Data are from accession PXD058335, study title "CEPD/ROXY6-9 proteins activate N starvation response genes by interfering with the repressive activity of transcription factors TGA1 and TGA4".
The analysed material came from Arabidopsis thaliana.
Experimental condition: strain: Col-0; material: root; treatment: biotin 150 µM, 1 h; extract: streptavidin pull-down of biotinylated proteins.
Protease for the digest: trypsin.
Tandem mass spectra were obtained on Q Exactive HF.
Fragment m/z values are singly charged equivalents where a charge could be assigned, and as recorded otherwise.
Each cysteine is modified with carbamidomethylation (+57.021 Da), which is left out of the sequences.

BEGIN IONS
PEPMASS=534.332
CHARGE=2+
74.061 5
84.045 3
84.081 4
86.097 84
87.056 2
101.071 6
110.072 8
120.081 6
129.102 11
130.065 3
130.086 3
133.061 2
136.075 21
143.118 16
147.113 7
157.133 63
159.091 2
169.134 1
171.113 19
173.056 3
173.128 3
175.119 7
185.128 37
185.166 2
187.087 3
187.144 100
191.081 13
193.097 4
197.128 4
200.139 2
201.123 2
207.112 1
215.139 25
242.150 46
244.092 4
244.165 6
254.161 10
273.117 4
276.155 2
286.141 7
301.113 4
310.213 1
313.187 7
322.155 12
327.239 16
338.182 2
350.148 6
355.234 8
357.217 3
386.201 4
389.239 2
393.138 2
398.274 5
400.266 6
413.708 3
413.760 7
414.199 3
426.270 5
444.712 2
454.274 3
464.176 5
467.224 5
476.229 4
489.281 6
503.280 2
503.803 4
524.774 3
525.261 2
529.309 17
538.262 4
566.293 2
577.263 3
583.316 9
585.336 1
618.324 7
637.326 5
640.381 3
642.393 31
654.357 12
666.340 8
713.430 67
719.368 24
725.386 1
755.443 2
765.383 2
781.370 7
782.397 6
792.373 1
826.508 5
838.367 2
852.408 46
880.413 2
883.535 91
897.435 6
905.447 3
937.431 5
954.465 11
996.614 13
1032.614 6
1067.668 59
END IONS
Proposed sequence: ALGLALERPK, probability 0.99
Mods: none | Explained intensity: 52% | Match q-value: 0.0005 | Order taken from the database: none
Peak annotations: y8+ (883.535), imm. L/I (86.097), y6+ (713.430), a2+ (157.133), b3+ (242.150), b2+ (185.128), y5+ (642.393), internal LG (171.113), y4+ (529.309), internal LG-CO (143.118), a4+ (327.239), y9+ (996.614), y1-H2O+ (129.102), internal RP (254.161), b4+ (355.234), y1+ (147.113), y7++ (413.760), y5-NH3++ (313.187), y2+ (244.165), y3+ (400.266), a5+ (398.274), b5+ (426.270), y7+ (826.508), imm. K-NH3 (84.081), y1-NH3+ (130.086), y6++ (357.217), imm. E-H2O (84.045)